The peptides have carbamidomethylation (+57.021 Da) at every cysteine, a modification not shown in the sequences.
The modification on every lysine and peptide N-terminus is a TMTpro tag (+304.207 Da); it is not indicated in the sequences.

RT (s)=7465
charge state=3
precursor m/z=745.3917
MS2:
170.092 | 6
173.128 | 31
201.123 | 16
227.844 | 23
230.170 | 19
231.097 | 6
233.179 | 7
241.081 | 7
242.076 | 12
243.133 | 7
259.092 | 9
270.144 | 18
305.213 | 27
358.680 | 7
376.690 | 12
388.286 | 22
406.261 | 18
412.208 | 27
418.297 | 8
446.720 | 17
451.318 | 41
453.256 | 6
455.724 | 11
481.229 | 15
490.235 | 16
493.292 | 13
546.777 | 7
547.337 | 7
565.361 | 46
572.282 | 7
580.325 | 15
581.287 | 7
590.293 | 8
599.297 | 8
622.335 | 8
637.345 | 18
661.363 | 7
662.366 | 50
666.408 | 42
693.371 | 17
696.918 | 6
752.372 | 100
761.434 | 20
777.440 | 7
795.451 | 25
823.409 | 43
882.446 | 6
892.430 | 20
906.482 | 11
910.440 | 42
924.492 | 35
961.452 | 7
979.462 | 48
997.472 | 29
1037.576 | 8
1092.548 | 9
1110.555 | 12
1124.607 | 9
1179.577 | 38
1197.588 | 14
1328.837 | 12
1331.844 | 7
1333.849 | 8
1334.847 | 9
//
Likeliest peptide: TSSGDASSLSIEETNK
Assignment confidence: firm
Formula: C80[13C]14H158N20[15N]4O37; Calculated mass: 2233.1571 Da; Precursor mass error: -1.7 ppm; Explained intensity: 64%; Protein: U4/U6.U5 tri-snRNP-associated protein 1 (SART1, O43290); Location: 110-125; Organism: Homo sapiens; Measured neutral mass: 2233.153 Da; Residues the ladder does not order: none
Fragment matches: internal-SL-CO 173.13; internal-SL 201.12; internal-ET 231.10; internal-EE-H2O 241.08; internal-IE 243.13; internal-EE 259.09; cleaved tag 305.21; b1 406.26; y1 451.32; b2 493.29; y2 565.36; b3 580.33; b4 637.35; y3 666.41; b5 752.37; y4-H2O 777.44; y4 795.45; b6 823.41; a7 882.45; b7-H2O 892.43; y5-H2O 906.48; b7 910.44; y5 924.49; b8-H2O 979.46; b8 997.47; y6 1037.58; b9-H2O 1092.55; b9 1110.56; y7 1124.61; b10-H2O 1179.58; b10 1197.59

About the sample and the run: Species of origin: Homo sapiens. The study identifies TBK1 phosphorylation targets linked to ALS/FTD by comparing isogenic induced pluripotent stem cell lines with different TBK1 genotypes, both as proliferating stem cells and as induced excitatory neurons. Samples were multiplexed with TMTpro 18-plex labels and analysed by phosphoproteomics normalised to protein abundance. Experimental condition: method: TMTpro 18-plex, Orbitrap HCD MS2. The peptides result from digestion with trypsin. Precursors were fragmented using HCD.